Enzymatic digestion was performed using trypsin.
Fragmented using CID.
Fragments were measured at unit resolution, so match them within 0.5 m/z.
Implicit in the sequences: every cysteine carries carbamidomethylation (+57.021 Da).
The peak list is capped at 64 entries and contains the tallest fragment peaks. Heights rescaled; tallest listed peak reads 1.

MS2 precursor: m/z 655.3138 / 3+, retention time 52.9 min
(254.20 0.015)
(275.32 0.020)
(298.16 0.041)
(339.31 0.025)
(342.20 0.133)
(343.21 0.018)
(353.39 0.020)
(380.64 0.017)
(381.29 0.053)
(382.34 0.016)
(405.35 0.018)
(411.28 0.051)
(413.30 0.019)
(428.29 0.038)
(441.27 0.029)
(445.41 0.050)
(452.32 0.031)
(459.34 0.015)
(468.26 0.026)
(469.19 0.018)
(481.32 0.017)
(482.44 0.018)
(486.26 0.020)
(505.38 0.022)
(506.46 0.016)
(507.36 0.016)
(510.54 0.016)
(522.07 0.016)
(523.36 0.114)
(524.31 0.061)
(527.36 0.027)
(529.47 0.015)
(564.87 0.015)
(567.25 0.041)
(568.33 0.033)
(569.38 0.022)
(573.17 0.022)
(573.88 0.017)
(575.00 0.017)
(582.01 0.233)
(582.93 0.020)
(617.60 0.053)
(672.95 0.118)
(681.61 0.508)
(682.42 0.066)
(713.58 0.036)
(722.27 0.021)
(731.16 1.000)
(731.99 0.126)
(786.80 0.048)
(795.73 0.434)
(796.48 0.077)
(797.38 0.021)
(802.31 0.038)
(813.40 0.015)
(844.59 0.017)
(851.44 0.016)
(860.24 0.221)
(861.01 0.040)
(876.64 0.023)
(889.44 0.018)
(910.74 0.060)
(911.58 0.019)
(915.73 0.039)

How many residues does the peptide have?
It has 18 residues.

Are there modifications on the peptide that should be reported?
No reportable modification.

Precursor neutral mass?
1962.920 Da, the result of (m/z minus 1.00728) times 3.

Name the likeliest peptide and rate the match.
GSTEEVQASGEQSLRTER
Certainty: 99%
Alternative assignments: none

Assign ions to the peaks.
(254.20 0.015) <none>
(275.32 0.020) <none>
(298.16 0.041) <none>
(339.31 0.025) <none>
(342.20 0.133) <none>
(343.21 0.018) <none>
(353.39 0.020) <none>
(380.64 0.017) <none>
(381.29 0.053) <none>
(382.34 0.016) <none>
(405.35 0.018) <none>
(411.28 0.051) <none>
(413.30 0.019) <none>
(428.29 0.038) <none>
(441.27 0.029) <none>
(445.41 0.050) <none>
(452.32 0.031) <none>
(459.34 0.015) <none>
(468.26 0.026) <none>
(469.19 0.018) <none>
(481.32 0.017) <none>
(482.44 0.018) <none>
(486.26 0.020) <b_5-H2O>
(505.38 0.022) <none>
(506.46 0.016) <none>
(507.36 0.016) <none>
(510.54 0.016) <none>
(522.07 0.016) <none>
(523.36 0.114) <none>
(524.31 0.061) <none>
(527.36 0.027) <none>
(529.47 0.015) <none>
(564.87 0.015) <none>
(567.25 0.041) <none>
(568.33 0.033) <none>
(569.38 0.022) <none>
(573.17 0.022) <none>
(573.88 0.017) <none>
(575.00 0.017) <none>
(582.01 0.233) <y_10++>
(582.93 0.020) <none>
(617.60 0.053) <y_11++>
(672.95 0.118) <none>
(681.61 0.508) <y_12++>
(682.42 0.066) <none>
(713.58 0.036) <none>
(722.27 0.021) <none>
(731.16 1.000) <y_13++ or b_7>
(731.99 0.126) <none>
(786.80 0.048) <none>
(795.73 0.434) <y_14++>
(796.48 0.077) <none>
(797.38 0.021) <none>
(802.31 0.038) <b_8>
(813.40 0.015) <none>
(844.59 0.017) <none>
(851.44 0.016) <none>
(860.24 0.221) <y_15++>
(861.01 0.040) <none>
(876.64 0.023) <none>
(889.44 0.018) <none>
(910.74 0.060) <y_16++>
(911.58 0.019) <none>
(915.73 0.039) <none>

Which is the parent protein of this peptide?
Protein containing CheY-like receiver (Bd2469, Q6MKD1, Bdellovibrio bacteriovorus), residues 162 to 179.

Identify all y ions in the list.
y10, y11, y12, y14, y15 and y16.

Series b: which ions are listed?
b8.